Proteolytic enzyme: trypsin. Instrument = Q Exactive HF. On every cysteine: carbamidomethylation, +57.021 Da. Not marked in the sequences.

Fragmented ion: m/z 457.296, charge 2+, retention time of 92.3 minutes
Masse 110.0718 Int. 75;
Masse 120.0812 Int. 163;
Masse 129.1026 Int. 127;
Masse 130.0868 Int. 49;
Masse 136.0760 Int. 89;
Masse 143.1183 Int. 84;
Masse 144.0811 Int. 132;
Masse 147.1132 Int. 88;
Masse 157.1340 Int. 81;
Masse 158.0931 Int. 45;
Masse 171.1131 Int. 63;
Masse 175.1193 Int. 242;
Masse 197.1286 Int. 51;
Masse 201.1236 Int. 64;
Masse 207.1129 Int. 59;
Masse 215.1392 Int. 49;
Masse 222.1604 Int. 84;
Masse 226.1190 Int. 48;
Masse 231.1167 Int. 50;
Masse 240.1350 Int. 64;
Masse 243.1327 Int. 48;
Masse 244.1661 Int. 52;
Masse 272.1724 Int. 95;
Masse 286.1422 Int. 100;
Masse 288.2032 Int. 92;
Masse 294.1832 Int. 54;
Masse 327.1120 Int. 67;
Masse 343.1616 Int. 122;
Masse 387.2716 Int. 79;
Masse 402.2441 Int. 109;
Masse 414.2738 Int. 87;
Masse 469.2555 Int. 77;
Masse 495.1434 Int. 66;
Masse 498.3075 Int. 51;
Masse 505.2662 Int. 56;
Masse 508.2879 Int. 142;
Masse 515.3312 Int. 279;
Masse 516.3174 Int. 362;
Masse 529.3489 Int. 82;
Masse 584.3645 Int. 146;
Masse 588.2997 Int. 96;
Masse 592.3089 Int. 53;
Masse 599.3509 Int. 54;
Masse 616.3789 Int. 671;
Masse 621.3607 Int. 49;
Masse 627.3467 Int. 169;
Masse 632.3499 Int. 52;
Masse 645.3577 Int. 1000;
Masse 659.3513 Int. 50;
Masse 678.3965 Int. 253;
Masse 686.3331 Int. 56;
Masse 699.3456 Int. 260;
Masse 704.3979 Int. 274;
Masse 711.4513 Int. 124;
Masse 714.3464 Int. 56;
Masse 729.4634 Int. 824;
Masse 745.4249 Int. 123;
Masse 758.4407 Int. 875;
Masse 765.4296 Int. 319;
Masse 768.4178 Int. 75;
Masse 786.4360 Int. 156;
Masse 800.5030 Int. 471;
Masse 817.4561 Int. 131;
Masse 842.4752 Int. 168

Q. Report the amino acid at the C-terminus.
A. The residue is arginine (R).

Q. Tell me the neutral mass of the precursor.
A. Result 912.577 Da; calc: (m/z − 1.00728) × 2.

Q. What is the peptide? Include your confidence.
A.
* LALTLVQR [95%]

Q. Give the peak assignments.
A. {"a2": 157.1340, "y1-NH3": 158.0931, "y1": 175.1193, "y3": 402.2441, "y4-NH3": 498.3075, "y4": 515.3312, "y5-NH3": 599.3509, "y5": 616.3789, "y6-H2O": 711.4513, "y6": 729.4634, "y7": 800.5030}